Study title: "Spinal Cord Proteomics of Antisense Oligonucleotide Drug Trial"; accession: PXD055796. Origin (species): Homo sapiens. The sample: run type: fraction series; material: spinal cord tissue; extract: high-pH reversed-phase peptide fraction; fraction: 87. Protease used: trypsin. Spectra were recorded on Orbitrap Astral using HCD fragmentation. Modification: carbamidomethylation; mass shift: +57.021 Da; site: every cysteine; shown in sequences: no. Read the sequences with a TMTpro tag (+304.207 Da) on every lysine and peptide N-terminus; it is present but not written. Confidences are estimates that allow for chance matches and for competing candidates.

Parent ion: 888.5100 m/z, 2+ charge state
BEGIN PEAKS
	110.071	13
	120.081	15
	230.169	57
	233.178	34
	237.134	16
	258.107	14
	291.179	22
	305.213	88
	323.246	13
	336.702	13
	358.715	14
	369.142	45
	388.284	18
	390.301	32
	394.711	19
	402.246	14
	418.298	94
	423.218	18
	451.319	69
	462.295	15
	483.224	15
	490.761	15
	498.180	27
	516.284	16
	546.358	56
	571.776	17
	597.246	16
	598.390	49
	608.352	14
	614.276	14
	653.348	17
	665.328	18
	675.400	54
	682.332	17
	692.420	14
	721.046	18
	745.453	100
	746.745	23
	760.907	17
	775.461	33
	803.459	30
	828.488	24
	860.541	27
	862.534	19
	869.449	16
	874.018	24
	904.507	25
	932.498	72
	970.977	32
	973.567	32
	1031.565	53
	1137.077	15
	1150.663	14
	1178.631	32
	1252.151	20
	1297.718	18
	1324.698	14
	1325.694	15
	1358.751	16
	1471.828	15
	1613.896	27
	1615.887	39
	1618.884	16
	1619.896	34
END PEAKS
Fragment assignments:
m/z 451.319: y1+ +K
m/z 598.390: y2+ +F
m/z 745.453: y3+ +F
m/z 973.567: y5+ +EV
m/z 418.298: b1+ +L
m/z 546.358: b2+ +Q
m/z 675.400: b3+ +E
m/z 803.459: b4+ +Q
m/z 932.498: b5+ +E
m/z 1031.565: b6+ +V
m/z 1178.631: b7+ +F
m/z 1325.694: b8+ +F
m/z 390.301: a1+
m/z 775.461: a4+
m/z 904.507: a5+
m/z 1297.718: a8+
m/z 120.081: Imm-F
m/z 305.213: cleaved tag
First choice: LQEQEVFFK
Certainty: 99%
Mods: only the fixed ones | Molecular formula: C71[13C]14H132N14[15N]4O22 | Calculated mass: 1775.0115 Da | Backbone bonds with an ion: 8 of 8 | Protein: STE20-like serine/threonine-protein kinase (SLK, Q9H2G2) | Protein positions: 1197-1205